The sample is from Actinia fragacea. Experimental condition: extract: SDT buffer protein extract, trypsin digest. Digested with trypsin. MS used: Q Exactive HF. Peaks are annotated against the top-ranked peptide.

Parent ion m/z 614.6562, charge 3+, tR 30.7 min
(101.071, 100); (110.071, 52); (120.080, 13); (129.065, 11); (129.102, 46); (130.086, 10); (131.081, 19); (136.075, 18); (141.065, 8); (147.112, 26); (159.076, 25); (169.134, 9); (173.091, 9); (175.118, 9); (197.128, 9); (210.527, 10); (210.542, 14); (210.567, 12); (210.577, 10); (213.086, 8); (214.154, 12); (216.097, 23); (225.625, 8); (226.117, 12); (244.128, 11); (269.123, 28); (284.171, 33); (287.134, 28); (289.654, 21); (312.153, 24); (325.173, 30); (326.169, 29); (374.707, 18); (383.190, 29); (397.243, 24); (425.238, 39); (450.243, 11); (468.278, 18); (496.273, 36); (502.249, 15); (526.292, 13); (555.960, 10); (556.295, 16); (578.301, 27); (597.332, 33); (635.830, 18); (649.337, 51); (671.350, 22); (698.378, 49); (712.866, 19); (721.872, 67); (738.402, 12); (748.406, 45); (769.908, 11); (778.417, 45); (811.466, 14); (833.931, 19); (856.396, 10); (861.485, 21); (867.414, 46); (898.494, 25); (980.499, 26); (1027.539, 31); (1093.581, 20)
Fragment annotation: 101.071 -> imm. Q; 110.071 -> imm. H; 129.102 -> y_1-H2O; 130.086 -> y_1-NH3; 131.081 -> a_2; 141.065 -> b_2-H2O; 147.112 -> y_1; 159.076 -> b_2; 173.091 -> int. TA; 216.097 -> int. SQ; 244.128 -> int. DK; 269.123 -> b_3-H2O; 284.171 -> y_2; 287.134 -> b_3; 383.190 -> b_4-NH3; 526.292 -> y_4; 597.332 -> y_5; 635.830 -> y_11++; 671.350 -> y_12++; 698.378 -> y_6; 712.866 -> y_13-H2O++; 721.872 -> y_13++; 769.908 -> y_14-NH3++; 778.417 -> y_14++; 811.466 -> y_7; 833.931 -> y_15-NH3++; 898.494 -> y_8; 1027.539 -> y_9
Best candidate: ASQLTADKESLTAELHK
Reliability: 0.99
Mods: none; Formula: C78H132N22O29; Calculated mass: 1840.9531 Da; Precursor error: -3.4 ppm; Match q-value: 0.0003; Precursor neutral mass: 1840.947 Da; Order taken from the database: A1-S2, D7-K8, E14-L15